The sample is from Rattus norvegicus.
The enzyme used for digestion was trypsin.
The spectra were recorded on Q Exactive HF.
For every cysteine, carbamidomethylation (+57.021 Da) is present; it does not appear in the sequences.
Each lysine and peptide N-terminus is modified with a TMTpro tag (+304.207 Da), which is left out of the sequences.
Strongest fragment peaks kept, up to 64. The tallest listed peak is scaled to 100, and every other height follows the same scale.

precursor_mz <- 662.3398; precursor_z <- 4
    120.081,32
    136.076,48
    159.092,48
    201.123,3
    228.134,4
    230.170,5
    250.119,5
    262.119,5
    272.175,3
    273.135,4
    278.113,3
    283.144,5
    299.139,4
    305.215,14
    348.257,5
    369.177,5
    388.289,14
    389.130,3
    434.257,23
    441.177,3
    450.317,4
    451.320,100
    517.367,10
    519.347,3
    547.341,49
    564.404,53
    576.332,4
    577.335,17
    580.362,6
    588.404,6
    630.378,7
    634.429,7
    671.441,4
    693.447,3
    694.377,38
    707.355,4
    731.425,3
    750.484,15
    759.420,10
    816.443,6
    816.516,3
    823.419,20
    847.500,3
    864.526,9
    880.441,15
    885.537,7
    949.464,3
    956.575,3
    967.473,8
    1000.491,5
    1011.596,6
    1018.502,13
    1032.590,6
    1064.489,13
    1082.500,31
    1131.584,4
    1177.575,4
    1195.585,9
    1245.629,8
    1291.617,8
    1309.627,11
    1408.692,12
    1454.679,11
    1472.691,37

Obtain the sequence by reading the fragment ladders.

The precursor ion (m/z 662.3398, charge 4+) has a neutral mass of 2645.330 Da.

y series | from C-terminus | start H2O + H+ (19.018):
y1 451.320: +432.302 = K(+304.21)
y2 564.404: +113.084 = L/I
y3 750.484: +186.080 = W
y4 864.526: +114.042 = N
y5 1011.596: +147.070 = F
Gap between the last y ion and the whole peptide (MH+): 1634.74 = an open gap

From the N-terminus, the b series, with one proton (1.007) as its origin:
b1 434.257: +433.250 = E with the terminal +304.21
b2 547.341: +113.084 = L/I
b3 694.377: +147.036 = M(+15.99)
b4 823.419: +129.042 = E
b5 880.441: +57.022 = G
b6 967.473: +87.032 = S
b7 1082.500: +115.027 = D
b8 1195.585: +113.085 = L/I
b9 1309.627: +114.042 = N
b10 1472.691: +163.064 = Y

The complement of y 1011.596 lies 163.06 from b 1472.691: Y

It matches ELM[+15.9949]EGSDLNYYFNWIK, which is 2645.333 Da by calculation. These steps cannot tell L from I.

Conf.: near certain
Annotation: 120.081 is Imm-F; 136.076 is Imm-Y; 159.092 is Imm-W; 228.134 is LN internal; 250.119 is NY-CO internal; 262.119 is FN internal; 278.113 is NY internal; 305.215 is intact tag; 389.130 is EGSD internal; 434.257 is b_1; 441.177 is NYY internal; 451.320 is y_1; 519.347 is a_2; 547.341 is b_2; 564.404 is y_2; 630.378 is b_3-CH4SO; 694.377 is b_3; 750.484 is y_3; 759.420 is b_4-CH4SO; 816.443 is b_5-CH4SO; 823.419 is b_4; 847.500 is y_4-NH3; 864.526 is y_4; 880.441 is b_5; 949.464 is b_6-H2O; 967.473 is b_6; 1011.596 is y_5; 1018.502 is b_7-CH4SO; 1064.489 is b_7-H2O; 1082.500 is b_7; 1131.584 is b_8-CH4SO; 1177.575 is b_8-H2O; 1195.585 is b_8; 1245.629 is b_9-CH4SO; 1291.617 is b_9-H2O; 1309.627 is b_9; 1408.692 is b_10-CH4SO; 1454.679 is b_10-H2O; 1472.691 is b_10